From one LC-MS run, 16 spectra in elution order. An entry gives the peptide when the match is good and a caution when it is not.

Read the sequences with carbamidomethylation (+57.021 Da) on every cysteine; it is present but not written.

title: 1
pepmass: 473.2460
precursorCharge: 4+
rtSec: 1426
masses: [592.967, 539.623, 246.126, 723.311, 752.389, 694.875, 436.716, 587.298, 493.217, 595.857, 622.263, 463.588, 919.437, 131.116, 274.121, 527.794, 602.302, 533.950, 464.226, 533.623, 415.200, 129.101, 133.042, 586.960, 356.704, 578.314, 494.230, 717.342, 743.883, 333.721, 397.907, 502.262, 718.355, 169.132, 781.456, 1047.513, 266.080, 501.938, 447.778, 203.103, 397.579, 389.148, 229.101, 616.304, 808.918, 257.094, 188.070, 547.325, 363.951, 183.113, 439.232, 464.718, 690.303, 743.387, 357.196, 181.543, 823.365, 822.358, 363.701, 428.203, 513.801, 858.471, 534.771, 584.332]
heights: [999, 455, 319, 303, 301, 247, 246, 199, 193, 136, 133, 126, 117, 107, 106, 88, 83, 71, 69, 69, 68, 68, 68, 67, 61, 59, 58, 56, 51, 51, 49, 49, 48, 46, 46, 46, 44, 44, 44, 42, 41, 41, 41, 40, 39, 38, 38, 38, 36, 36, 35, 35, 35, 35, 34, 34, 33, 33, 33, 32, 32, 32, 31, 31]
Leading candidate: LCLDGKRKPVTEARSC
P(correct): 0.99
Order not shown by the fragments: G5-R7, P9-V10, A13-R14, S15-C16
Ions assigned: [(133.042, "imm. C(cam)"), (246.126, "a2"), (266.080, "y2"), (274.121, "b2"), (389.148, "internal CLD"), (463.588, "y12^3"), (493.217, "y4"), (501.938, "y13^3"), (539.623, "y14^3"), (584.332, "b10^2"), (592.967, "y15^3"), (622.263, "y5"), (694.875, "y12^2"), (723.311, "y6"), (743.387, "y13-H2O^2"), (743.883, "y13-NH3^2"), (752.389, "y13^2"), (808.918, "y14^2"), (919.437, "y8"), (1047.513, "y9")]

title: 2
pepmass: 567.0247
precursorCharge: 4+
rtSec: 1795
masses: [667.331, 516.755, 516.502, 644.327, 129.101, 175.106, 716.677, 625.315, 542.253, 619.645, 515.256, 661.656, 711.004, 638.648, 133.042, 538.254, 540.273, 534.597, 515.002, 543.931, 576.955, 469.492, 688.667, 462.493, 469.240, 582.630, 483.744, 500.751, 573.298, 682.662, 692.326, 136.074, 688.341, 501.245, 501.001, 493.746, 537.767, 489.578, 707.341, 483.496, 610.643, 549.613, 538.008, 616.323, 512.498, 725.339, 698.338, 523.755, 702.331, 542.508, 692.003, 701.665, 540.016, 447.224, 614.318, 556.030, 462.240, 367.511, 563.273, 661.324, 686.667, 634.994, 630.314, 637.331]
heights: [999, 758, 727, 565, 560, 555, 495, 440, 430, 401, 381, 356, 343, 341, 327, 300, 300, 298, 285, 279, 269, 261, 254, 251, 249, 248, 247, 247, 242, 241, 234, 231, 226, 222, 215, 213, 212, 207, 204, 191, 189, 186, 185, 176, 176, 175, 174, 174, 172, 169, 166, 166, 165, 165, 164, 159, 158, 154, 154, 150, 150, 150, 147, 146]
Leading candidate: RNRCQNRDVRQYVQGCGV
P(correct): 0.90
Order not shown by the fragments: R1-D8, V9-Y12
Ions assigned: [(136.074, "imm. Y"), (175.106, "y2"), (367.511, "b8^3"), (542.253, "b8-NH3^2"), (549.613, "b12^3"), (582.630, "b13^3"), (625.315, "b14^3"), (644.327, "b15^3"), (716.677, "b17^3")]

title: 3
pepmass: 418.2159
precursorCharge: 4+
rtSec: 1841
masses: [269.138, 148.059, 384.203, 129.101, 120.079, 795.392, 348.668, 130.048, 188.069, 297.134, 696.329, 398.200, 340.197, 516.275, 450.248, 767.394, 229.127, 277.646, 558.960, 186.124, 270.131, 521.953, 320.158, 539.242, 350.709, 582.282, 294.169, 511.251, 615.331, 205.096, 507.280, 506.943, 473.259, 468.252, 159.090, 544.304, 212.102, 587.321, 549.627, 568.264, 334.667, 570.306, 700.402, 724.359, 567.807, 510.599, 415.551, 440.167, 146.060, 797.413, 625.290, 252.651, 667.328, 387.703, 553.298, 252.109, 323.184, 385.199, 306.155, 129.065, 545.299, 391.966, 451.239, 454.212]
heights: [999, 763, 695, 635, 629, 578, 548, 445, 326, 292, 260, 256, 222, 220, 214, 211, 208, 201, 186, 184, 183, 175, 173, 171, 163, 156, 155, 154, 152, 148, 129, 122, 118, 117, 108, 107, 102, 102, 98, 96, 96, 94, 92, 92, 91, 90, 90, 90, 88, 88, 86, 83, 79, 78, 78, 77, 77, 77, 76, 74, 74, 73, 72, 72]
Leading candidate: AGKGMHGGVPGGKQFIE
P(correct): 0.90
Order not shown by the fragments: A1-G2, K3-H6, P10-I16
Ions assigned: [(120.079, "b3-H2O^2"), (129.065, "b2"), (130.048, "y1-H2O"), (148.059, "y1"), (212.102, "internal PGG"), (252.109, "internal HGG"), (320.158, "b7^2"), (340.197, "internal PGGK"), (348.668, "b8^2"), (398.200, "b9^2"), (507.280, "y10-H2O^2"), (516.275, "y10^2"), (582.282, "b6"), (696.329, "b8"), (767.394, "a9"), (795.392, "b9")]

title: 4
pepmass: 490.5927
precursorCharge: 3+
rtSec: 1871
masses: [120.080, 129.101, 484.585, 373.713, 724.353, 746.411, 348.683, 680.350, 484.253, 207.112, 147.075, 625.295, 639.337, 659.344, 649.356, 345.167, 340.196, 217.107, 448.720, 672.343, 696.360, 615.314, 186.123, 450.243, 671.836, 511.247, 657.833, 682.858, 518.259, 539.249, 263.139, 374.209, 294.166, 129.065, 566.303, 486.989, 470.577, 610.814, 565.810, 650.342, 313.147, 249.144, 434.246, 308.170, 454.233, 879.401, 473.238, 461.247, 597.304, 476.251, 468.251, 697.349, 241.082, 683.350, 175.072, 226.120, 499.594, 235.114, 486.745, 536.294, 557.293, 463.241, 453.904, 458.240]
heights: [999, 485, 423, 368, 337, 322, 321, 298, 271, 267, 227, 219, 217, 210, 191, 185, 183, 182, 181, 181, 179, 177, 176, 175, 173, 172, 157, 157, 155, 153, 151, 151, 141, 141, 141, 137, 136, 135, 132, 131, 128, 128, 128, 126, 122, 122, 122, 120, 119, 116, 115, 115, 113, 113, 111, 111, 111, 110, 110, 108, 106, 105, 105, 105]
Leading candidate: GKGMHGGVPGGKQFI
P(correct): 0.90
Order not shown by the fragments: G1-K2, G3-H5, G10-I15
Ions assigned: [(120.080, "imm. F"), (186.123, "b2"), (226.120, "b3-NH3"), (313.147, "b7^2"), (340.196, "internal PGGK"), (373.713, "y7^2"), (461.247, "internal GKQF"), (484.585, "p-H2O^3"), (511.247, "b5"), (625.295, "b7"), (649.356, "y6"), (696.360, "a8"), (724.353, "b8"), (746.411, "y7")]

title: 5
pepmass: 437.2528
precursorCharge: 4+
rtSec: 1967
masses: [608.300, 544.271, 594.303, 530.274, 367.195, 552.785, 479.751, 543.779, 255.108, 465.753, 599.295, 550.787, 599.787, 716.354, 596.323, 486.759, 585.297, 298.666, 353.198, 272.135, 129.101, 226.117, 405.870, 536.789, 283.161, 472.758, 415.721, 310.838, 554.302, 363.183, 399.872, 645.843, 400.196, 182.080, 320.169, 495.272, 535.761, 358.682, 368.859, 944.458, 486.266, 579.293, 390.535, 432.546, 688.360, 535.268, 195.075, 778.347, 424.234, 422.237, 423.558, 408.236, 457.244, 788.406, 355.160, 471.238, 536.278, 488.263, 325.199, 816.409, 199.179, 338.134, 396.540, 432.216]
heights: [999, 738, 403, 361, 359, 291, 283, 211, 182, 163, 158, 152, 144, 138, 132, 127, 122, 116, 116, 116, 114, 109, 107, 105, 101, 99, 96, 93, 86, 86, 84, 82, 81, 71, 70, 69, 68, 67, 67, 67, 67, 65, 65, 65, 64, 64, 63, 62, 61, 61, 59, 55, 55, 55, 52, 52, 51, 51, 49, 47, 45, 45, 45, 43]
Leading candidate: LITKTLGKIAEKCDR
P(correct): 0.60
Alternatives: other 0.40
Ions assigned: [(199.179, "a2"), (272.135, "y2-H2O"), (530.274, "y9-NH3^2"), (645.843, "y11^2"), (778.347, "y6")]

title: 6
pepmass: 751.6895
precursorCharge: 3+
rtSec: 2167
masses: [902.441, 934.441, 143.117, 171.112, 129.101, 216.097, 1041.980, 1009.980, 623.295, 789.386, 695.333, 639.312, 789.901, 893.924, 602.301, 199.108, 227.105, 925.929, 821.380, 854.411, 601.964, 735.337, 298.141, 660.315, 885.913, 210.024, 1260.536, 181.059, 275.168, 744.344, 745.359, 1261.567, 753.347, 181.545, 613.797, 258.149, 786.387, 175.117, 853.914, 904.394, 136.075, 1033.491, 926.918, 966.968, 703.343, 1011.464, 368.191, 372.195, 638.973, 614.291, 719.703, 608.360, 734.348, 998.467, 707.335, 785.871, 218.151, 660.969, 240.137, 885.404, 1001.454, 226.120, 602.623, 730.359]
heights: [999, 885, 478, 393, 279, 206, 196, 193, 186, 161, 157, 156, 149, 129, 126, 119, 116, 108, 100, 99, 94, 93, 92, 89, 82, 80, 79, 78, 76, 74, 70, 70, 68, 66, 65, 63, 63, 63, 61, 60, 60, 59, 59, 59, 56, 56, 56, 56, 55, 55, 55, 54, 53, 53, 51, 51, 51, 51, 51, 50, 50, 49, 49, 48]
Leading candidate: AVSQPEATKCFQWQRNM[Oxidation]R
P(correct): 0.90
Order not shown by the fragments: A1-V2, K9-M17
Ions assigned: [(143.117, "a2"), (171.112, "b2"), (175.117, "y1"), (240.137, "b3-H2O"), (258.149, "b3"), (298.141, "internal PEA"), (368.191, "b4-H2O"), (372.195, "y3-CH4SO"), (703.343, "y5-NH3"), (730.359, "p-CH4SO^3"), (735.337, "y10^2"), (785.871, "y11^2"), (789.386, "y12-CH4SO^2"), (821.380, "y12^2"), (853.914, "y13-CH4SO^2"), (854.411, "y13-CH4SO^2 13C"), (885.913, "y13^2"), (902.441, "y14-CH4SO^2"), (925.929, "y14-NH3^2"), (934.441, "y14^2"), (998.467, "y15^2"), (1009.980, "y16-CH4SO^2"), (1041.980, "y16^2")]

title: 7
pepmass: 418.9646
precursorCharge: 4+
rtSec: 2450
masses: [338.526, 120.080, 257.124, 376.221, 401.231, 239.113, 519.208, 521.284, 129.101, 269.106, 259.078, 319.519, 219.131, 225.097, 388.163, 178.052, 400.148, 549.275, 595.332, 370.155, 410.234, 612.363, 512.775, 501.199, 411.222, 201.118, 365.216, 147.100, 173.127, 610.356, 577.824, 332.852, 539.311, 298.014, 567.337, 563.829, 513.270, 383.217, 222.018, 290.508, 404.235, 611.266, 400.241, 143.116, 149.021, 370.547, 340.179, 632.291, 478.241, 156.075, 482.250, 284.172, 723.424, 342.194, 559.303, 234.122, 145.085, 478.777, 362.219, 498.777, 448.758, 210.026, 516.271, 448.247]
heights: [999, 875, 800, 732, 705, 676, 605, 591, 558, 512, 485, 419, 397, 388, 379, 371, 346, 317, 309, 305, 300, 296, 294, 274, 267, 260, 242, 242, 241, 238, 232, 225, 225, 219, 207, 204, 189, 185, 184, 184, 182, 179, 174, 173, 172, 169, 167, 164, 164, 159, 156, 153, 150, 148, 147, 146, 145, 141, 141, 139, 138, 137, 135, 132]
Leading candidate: SHRTLKNFGLMMHT
P(correct): 0.99
Order not shown by the fragments: S1-H2, R3-T4, N7-G9, H13-T14
Ions assigned: [(120.080, "imm. F"), (225.097, "b2"), (239.113, "y2-H2O"), (257.124, "y2"), (362.219, "b6^2"), (370.155, "y3-H2O"), (388.163, "y3"), (400.148, "internal MMH"), (410.234, "b7-H2O^2"), (482.250, "b4"), (501.199, "y4-H2O"), (512.775, "b9-NH3^2"), (519.208, "y4"), (521.284, "b9^2"), (567.337, "a5"), (577.824, "b10^2"), (595.332, "b5"), (632.291, "y5"), (723.424, "b6")]

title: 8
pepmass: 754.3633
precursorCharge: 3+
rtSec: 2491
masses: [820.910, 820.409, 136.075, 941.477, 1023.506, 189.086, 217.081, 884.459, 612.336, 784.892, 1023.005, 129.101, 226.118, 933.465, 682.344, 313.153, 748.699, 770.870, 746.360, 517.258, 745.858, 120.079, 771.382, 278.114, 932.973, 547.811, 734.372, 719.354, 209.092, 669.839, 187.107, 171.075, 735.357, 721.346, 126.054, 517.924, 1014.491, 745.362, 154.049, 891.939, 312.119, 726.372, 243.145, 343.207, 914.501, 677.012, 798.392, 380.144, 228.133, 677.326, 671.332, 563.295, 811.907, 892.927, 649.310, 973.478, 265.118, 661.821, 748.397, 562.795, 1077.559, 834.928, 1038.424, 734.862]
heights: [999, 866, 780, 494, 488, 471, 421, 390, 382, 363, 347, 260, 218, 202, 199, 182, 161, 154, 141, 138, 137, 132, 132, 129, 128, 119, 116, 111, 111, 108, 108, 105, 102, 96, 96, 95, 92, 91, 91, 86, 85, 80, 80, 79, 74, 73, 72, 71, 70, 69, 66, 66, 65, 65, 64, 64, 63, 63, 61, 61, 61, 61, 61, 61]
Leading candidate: SEYNKATEDEYYRRPLQV
P(correct): 0.99
Order not shown by the fragments: S1-E2, Y11-V18
Ions assigned: [(136.075, "imm. Y"), (189.086, "a2"), (217.081, "b2"), (228.133, "y2-H2O"), (243.145, "internal NK"), (278.114, "internal YN"), (380.144, "b3"), (547.811, "y8^2"), (612.336, "y9^2"), (669.839, "y10^2"), (682.344, "y16^3"), (734.372, "y11^2"), (748.699, "p-NH3^3"), (784.892, "y12^2"), (811.907, "y13-NH3^2"), (820.409, "y13^2"), (820.910, "y13^2 13C"), (884.459, "y14^2"), (932.973, "y15-NH3^2"), (941.477, "y15^2"), (1014.491, "y16-NH3^2"), (1023.005, "y16^2"), (1023.506, "y16^2 13C"), (1038.424, "b9")]

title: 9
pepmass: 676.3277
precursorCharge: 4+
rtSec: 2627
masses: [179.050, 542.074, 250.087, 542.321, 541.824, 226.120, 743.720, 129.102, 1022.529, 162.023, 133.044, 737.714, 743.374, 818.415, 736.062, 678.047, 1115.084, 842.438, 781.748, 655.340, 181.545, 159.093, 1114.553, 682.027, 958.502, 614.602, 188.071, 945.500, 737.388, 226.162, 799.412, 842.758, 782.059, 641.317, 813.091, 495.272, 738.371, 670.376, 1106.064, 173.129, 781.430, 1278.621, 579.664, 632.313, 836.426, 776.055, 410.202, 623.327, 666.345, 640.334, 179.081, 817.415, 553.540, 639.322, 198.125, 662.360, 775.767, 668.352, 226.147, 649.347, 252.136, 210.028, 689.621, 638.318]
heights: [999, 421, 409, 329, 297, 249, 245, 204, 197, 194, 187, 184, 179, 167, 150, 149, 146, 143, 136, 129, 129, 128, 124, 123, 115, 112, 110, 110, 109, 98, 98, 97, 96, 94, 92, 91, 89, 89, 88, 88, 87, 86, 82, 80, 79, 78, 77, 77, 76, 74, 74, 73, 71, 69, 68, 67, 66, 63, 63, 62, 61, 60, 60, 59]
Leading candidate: KPKGMTSSQWFKIQHMQPSPQAC
P(correct): 0.90
Order not shown by the fragments: K1-M5, T6-S8, W10-F11, K12-M16, P18-S19, P20-Q21
Ions assigned: [(133.044, "imm. C(cam)"), (159.093, "imm. W"), (179.050, "y1"), (250.087, "y2"), (542.321, "b5"), (639.322, "b16^3"), (743.374, "b19^3"), (799.412, "b8-H2O"), (817.415, "b8"), (818.415, "b21^3"), (945.500, "b9"), (958.502, "b16^2"), (1022.529, "b17^2"), (1106.064, "b19-NH3^2"), (1114.553, "b19^2"), (1278.621, "b11")]

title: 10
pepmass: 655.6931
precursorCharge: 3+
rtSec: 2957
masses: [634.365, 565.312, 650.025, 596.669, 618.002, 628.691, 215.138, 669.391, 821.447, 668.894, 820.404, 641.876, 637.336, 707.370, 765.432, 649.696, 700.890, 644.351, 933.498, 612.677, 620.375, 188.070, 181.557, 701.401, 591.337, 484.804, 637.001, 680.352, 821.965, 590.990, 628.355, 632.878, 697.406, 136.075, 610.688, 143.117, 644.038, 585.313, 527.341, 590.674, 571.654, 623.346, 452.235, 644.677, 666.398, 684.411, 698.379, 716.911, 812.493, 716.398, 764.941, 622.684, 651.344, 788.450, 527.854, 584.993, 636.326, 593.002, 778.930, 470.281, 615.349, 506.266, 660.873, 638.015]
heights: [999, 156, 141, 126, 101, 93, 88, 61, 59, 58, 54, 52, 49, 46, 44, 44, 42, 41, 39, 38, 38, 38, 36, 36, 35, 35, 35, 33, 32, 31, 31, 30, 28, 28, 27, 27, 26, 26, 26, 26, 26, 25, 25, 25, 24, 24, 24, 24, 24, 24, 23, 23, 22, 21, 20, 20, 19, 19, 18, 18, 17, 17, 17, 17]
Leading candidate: ELARTLKRLGM[Oxidation]DGYRGI
P(correct): 0.90
Order not shown by the fragments: E1-R4, T5-L6, L9-D12, G13-I17
Ions assigned: [(136.075, "imm. Y"), (215.138, "a2"), (470.281, "b4"), (484.804, "b8^2"), (565.312, "y5"), (634.365, "b11-H2O^2"), (649.696, "p-H2O^3"), (650.025, "p-NH3^3"), (666.398, "b6-H2O"), (684.411, "b6"), (700.890, "b12^2"), (812.493, "b7"), (820.404, "y8-CH4SO")]

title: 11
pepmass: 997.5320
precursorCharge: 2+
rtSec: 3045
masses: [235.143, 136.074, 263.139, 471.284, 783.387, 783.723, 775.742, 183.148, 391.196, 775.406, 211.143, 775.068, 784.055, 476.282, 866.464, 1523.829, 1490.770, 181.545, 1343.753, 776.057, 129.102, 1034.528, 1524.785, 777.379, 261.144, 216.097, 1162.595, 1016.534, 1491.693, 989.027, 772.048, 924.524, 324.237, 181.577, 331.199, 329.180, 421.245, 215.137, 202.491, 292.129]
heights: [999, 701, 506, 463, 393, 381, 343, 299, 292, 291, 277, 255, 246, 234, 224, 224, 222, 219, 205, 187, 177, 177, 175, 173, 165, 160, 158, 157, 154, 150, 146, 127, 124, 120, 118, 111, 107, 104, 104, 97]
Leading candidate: YVAGITNLKKCSTSPLLE
P(correct): 0.90
Order not shown by the fragments: Y1-V2, A3-G4, T6-L8, K10-S14, P15-L16, L17-E18
Ions assigned: [(136.074, "imm. Y"), (183.148, "internal PL-CO"), (211.143, "internal PL"), (215.137, "internal IT"), (216.097, "internal TN"), (235.143, "a2"), (261.144, "y2"), (263.139, "b2"), (329.180, "internal ITN"), (391.196, "b4"), (471.284, "y4"), (866.464, "y16^2"), (989.027, "p-NH3^2"), (1034.528, "y9"), (1162.595, "y10"), (1490.770, "y13")]

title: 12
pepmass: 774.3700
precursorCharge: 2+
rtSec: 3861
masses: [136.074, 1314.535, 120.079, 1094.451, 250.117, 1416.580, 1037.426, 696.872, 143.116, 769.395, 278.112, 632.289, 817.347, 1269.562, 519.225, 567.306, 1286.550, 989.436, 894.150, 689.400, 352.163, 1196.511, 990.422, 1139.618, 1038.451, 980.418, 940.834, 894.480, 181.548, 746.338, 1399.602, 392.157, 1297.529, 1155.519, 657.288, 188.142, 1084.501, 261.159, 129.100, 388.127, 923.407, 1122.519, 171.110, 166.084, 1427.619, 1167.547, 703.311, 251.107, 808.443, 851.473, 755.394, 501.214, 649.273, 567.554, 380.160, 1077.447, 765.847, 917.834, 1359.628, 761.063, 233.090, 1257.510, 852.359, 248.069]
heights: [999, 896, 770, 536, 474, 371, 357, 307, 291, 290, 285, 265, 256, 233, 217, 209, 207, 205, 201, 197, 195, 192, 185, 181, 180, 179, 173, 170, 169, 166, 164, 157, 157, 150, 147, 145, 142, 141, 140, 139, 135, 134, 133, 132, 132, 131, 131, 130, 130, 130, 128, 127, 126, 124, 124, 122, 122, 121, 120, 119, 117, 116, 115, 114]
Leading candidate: SCSALLQDNIADAVA
P(correct): 0.90
Order not shown by the fragments: S1-C2, S3-L5, L6-N9, I10-A13, V14-A15
Ions assigned: [(248.069, "b2"), (388.127, "b4-H2O"), (501.214, "b5-H2O"), (519.225, "b5"), (765.847, "p-NH3^2"), (989.436, "b9"), (1084.501, "b10-H2O"), (1359.628, "b13")]

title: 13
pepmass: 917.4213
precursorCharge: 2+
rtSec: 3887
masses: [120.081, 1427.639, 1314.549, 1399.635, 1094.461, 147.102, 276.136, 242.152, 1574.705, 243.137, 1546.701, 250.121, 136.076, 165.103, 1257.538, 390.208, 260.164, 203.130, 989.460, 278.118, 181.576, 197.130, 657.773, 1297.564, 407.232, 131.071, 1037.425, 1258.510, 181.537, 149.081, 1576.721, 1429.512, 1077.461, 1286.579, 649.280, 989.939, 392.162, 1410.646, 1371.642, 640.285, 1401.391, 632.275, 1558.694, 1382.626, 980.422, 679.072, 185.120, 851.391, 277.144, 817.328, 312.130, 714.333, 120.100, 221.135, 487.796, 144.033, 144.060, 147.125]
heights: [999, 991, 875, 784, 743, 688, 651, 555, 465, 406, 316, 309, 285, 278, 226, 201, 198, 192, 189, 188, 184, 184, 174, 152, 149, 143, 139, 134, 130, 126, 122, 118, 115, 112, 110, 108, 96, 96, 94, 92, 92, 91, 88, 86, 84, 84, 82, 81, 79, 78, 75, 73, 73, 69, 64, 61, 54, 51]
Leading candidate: NYNAGDRSTDYGIFQI
P(correct): 0.90
Order not shown by the fragments: N1-Y2, G5-D10, Q15-I16
Ions assigned: [(120.081, "imm. F"), (136.076, "imm. Y"), (242.152, "y2-H2O"), (243.137, "y2-NH3"), (250.121, "a2"), (260.164, "y2"), (276.136, "internal FQ"), (278.118, "b2"), (390.208, "y3-NH3"), (392.162, "b3"), (407.232, "y3"), (657.773, "b12^2"), (714.333, "b13^2"), (851.391, "y15-H2O^2"), (1094.461, "b10"), (1257.538, "b11"), (1314.549, "b12"), (1371.642, "y12"), (1399.635, "a13"), (1427.639, "b13"), (1546.701, "a14"), (1574.705, "b14")]

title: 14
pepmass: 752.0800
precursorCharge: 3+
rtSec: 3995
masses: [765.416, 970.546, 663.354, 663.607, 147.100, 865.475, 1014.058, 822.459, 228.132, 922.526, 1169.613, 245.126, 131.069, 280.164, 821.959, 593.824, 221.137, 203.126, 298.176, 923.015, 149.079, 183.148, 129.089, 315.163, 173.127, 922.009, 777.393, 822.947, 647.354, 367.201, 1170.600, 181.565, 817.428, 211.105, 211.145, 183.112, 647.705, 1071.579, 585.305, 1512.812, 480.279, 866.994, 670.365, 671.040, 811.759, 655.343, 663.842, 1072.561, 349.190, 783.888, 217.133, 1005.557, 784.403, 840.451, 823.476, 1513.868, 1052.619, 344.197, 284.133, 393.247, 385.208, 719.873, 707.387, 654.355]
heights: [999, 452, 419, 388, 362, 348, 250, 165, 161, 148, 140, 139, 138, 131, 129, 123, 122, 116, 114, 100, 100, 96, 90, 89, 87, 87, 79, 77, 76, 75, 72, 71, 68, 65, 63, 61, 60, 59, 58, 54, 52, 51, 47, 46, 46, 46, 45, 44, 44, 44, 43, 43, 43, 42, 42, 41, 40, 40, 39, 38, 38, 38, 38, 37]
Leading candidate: LNSPLSLPFVPGRVPPSSFSR
P(correct): 0.90
Order not shown by the fragments: L1-N2, F9-V10, P11-V14, P15-R21
Ions assigned: [(183.148, "internal PL-CO"), (211.105, "b2-NH3"), (211.145, "internal PL"), (228.132, "b2"), (245.126, "y2-NH3"), (280.164, "internal SPL-H2O"), (298.176, "internal SPL"), (315.163, "b3"), (344.197, "internal PFV"), (385.208, "internal SPLS"), (585.305, "y11-NH3^2"), (593.824, "y11^2"), (765.416, "y14^2"), (777.393, "y7"), (821.959, "y15^2"), (822.459, "b8"), (865.475, "y16^2"), (922.009, "y17^2"), (970.546, "y18^2"), (1005.557, "y19-NH3^2"), (1014.058, "y19^2"), (1071.579, "y10-H2O"), (1072.561, "y10-NH3"), (1169.613, "y11-NH3"), (1512.812, "y14-NH3")]

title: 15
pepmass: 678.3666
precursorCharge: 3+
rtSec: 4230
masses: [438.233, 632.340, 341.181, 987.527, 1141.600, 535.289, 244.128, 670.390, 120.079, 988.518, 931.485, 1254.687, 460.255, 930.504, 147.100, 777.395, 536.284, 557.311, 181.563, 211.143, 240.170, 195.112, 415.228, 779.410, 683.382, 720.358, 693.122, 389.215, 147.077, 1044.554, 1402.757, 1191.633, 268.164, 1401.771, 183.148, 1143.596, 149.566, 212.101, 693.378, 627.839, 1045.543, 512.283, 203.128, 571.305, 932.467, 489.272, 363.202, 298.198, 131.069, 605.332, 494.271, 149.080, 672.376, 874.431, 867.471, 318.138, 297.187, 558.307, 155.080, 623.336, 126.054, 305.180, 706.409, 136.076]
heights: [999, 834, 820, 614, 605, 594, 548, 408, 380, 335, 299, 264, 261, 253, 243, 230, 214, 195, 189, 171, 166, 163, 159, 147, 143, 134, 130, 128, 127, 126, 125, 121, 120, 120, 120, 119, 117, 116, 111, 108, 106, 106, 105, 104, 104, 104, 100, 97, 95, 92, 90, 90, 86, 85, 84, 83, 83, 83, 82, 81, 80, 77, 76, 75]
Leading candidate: IPPPPPAPYGPGIFPPPPPQ
P(correct): 0.99
Order not shown by the fragments: I1-P2, P3-A7, P8-Y9, P11-G12
Ions assigned: [(120.079, "imm. F"), (136.076, "imm. Y"), (147.077, "y1"), (155.080, "internal GP"), (183.148, "a2"), (195.112, "internal PP"), (211.143, "b2"), (212.101, "internal GPG"), (244.128, "y2"), (268.164, "internal PGI"), (341.181, "y3"), (363.202, "internal PPPA"), (389.215, "internal PPPP"), (438.233, "y4"), (460.255, "internal PPPPA"), (512.283, "internal PGIFP"), (535.289, "y5"), (632.340, "y6"), (670.390, "b7"), (779.410, "y7"), (930.504, "b9"), (987.527, "b10"), (1141.600, "b12"), (1254.687, "b13")]

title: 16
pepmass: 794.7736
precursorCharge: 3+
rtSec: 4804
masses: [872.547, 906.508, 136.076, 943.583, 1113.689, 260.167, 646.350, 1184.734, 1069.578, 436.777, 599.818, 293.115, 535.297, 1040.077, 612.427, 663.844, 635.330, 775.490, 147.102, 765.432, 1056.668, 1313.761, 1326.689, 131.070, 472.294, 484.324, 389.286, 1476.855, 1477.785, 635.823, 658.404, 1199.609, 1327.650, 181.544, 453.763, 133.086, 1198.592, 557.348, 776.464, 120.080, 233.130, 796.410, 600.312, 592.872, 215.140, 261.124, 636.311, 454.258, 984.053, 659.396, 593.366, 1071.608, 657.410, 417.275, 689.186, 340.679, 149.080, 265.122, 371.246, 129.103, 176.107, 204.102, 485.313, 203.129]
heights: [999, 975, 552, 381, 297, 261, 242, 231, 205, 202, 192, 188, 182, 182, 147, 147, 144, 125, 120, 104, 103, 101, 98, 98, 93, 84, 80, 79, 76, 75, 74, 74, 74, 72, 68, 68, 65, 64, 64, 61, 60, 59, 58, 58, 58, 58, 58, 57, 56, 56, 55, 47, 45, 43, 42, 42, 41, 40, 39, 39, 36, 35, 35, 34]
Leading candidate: IPTSRLKFLKEAGHGTQKEEI
P(correct): 0.90
Order not shown by the fragments: I1-F8, A12-T16, Q17-I21
Ions assigned: [(120.080, "imm. F"), (472.294, "b8^2"), (646.350, "y5"), (657.410, "b11^2"), (663.844, "y12^2"), (943.583, "b8"), (984.053, "y17-NH3^2"), (1056.668, "b9"), (1198.592, "y11"), (1326.689, "y12")]

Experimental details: Species sampled: Homo sapiens. Endogenous (native) tear fluid peptides were profiled to characterise circulating O-glycopeptides and how O-glycan proximity affects proteolytic cleavage. Tear fluid from two individual donors and one pooled sample was analysed label-free without enzymatic digestion. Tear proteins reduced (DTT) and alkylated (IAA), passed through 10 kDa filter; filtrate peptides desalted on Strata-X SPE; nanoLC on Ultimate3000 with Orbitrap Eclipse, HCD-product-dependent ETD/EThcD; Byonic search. The sample: material: tear fluid; extract: endogenous peptides (10 kDa filtrate). The peptides went into the measurement without being digested by a protease. Acquisition: HCD on Orbitrap Eclipse.